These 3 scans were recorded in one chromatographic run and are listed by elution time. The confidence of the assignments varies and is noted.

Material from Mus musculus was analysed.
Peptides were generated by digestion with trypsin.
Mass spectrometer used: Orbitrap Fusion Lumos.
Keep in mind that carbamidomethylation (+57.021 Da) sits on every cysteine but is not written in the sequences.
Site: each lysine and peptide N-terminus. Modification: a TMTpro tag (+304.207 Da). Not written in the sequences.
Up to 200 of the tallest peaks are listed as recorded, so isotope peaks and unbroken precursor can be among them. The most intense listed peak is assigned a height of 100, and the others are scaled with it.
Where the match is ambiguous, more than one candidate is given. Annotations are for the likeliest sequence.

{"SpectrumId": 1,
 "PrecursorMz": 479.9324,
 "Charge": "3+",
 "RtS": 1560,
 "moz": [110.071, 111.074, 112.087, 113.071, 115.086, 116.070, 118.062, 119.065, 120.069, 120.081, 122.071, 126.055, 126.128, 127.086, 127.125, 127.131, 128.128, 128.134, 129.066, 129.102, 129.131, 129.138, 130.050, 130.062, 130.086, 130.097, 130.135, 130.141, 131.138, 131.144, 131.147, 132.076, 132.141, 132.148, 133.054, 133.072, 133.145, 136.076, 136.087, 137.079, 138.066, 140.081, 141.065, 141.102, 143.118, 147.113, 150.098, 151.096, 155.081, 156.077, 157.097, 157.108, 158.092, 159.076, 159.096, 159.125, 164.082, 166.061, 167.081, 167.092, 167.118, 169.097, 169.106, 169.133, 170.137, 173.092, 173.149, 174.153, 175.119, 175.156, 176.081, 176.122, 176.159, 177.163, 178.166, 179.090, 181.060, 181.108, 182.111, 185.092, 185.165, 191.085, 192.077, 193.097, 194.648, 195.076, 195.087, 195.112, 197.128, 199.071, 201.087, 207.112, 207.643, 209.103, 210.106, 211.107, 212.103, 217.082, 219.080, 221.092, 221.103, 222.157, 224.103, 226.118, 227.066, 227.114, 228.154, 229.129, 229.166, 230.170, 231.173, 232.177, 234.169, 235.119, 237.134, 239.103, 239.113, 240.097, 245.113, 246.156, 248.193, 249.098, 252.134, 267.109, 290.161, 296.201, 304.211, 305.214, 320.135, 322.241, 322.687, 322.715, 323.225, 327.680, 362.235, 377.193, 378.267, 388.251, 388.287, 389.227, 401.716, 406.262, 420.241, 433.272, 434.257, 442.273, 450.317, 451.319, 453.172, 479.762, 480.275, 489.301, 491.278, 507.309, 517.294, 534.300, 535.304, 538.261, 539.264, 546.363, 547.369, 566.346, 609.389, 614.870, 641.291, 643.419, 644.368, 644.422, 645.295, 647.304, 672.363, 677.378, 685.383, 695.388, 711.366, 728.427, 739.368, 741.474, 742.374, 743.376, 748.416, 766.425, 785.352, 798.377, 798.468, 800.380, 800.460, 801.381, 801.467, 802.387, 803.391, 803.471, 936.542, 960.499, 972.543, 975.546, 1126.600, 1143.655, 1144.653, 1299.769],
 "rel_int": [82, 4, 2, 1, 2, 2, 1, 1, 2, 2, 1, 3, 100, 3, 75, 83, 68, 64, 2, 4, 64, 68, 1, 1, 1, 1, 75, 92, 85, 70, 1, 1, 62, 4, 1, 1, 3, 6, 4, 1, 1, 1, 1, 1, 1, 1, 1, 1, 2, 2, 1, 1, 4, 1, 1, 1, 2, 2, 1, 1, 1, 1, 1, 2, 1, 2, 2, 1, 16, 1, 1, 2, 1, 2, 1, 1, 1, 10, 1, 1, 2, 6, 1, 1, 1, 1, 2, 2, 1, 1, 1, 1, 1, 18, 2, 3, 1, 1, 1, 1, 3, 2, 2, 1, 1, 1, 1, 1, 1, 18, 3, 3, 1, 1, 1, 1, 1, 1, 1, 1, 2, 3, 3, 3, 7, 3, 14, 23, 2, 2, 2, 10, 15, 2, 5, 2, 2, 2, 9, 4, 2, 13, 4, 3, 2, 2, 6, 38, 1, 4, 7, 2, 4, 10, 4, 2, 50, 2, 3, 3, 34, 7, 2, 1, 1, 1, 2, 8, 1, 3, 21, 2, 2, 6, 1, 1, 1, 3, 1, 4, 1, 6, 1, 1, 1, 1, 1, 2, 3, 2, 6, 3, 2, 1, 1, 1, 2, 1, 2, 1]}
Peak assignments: 110.071 immonium H | 111.074 immonium H iso1 | 126.128 reporter ion | 127.125 reporter ion | 127.131 reporter ion | 128.128 reporter ion | 128.134 reporter ion | 129.131 reporter ion | 129.138 reporter ion | 130.135 reporter ion | 130.141 reporter ion | 131.138 reporter ion | 131.144 reporter ion | 131.147 reporter ion | 132.141 reporter ion | 132.148 reporter ion | 133.145 reporter ion | 173.092 internal AE-CO | 181.108 internal HA-CO | 182.111 internal HA-CO iso1 | 201.087 internal AE | 209.103 internal HA | 210.106 internal HA iso1 | 239.113 internal EH-CO | 249.098 internal EH-H2O | 267.109 internal EH | 305.214 whole tag | 327.680 b3-H2O^2 | 378.267 a1 | 406.262 b1 | 451.319 y1 | 453.172 internal HAED | 507.309 a2 | 517.294 b2-H2O | 535.304 b2 | 566.346 y2 | 644.368 a3 | 672.363 b3 | 677.378 y3-H2O | 695.388 y3 | 748.416 y4-H2O | 766.425 y4
Assignment: TEHAEDK (probable, 90%)
PTMs: only the fixed ones; Protein match: Protein prune homolog 2 (Prune2, Q52KR3); Neutral mass: 1436.775 Da

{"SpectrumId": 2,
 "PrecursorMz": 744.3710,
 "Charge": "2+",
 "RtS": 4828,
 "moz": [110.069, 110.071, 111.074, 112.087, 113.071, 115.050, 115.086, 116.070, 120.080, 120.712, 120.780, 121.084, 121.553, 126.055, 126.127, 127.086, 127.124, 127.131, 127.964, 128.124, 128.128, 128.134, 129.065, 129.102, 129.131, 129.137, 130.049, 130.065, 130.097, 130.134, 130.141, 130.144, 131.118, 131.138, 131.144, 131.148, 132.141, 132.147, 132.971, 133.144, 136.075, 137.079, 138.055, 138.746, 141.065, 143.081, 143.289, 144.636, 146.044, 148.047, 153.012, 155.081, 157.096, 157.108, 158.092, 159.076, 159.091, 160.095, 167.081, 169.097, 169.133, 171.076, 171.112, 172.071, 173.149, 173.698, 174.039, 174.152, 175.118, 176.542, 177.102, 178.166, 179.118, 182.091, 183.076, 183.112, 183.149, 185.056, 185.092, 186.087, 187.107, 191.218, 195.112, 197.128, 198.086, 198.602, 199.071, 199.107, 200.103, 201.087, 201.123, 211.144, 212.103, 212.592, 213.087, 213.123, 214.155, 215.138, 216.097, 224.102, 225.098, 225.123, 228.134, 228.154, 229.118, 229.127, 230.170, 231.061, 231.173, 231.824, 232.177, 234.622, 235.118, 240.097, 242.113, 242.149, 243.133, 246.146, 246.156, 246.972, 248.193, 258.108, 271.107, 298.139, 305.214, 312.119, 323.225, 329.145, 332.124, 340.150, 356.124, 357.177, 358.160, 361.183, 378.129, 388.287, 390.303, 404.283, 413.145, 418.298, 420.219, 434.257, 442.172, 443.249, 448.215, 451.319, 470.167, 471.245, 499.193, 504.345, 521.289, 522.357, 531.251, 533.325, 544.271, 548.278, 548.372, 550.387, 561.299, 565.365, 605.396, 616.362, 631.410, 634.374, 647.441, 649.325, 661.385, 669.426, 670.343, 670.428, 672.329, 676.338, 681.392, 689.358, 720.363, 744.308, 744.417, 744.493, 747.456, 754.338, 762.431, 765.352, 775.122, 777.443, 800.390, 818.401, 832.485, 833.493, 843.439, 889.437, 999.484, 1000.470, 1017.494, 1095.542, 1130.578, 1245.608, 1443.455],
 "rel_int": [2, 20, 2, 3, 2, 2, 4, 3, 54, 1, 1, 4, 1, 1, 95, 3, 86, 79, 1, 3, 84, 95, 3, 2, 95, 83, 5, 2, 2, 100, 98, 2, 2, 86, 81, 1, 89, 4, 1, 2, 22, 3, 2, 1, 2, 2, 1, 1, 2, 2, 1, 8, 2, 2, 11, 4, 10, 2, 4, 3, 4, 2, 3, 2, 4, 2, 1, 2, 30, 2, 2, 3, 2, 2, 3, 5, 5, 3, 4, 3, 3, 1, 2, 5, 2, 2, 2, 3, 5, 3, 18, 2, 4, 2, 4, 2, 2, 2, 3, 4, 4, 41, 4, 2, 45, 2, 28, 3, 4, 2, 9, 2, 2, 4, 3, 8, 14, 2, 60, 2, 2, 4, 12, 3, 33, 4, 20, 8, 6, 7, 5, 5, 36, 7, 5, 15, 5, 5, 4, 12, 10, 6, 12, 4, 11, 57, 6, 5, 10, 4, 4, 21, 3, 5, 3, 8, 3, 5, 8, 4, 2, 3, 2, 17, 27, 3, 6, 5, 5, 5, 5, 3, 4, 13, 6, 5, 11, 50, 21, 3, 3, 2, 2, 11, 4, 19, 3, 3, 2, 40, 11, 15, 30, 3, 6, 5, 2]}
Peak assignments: nothing assigned
Assignment: unassigned
Neutral mass: 1486.727 Da

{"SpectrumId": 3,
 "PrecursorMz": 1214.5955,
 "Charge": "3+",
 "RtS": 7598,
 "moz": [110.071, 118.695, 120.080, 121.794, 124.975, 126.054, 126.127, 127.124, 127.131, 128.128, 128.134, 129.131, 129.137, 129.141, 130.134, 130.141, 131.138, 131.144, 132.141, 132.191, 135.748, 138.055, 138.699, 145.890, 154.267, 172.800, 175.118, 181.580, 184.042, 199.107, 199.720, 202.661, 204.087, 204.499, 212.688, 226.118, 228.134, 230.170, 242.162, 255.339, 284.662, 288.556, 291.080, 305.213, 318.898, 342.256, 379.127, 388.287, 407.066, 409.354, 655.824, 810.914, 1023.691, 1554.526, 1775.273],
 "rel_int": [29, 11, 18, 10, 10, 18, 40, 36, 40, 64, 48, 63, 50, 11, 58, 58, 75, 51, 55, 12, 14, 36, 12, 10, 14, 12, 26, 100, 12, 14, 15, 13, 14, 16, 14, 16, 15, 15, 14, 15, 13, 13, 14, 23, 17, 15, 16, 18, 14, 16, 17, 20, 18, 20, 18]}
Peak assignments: nothing assigned
Assignment: unknown
Neutral mass: 3640.765 Da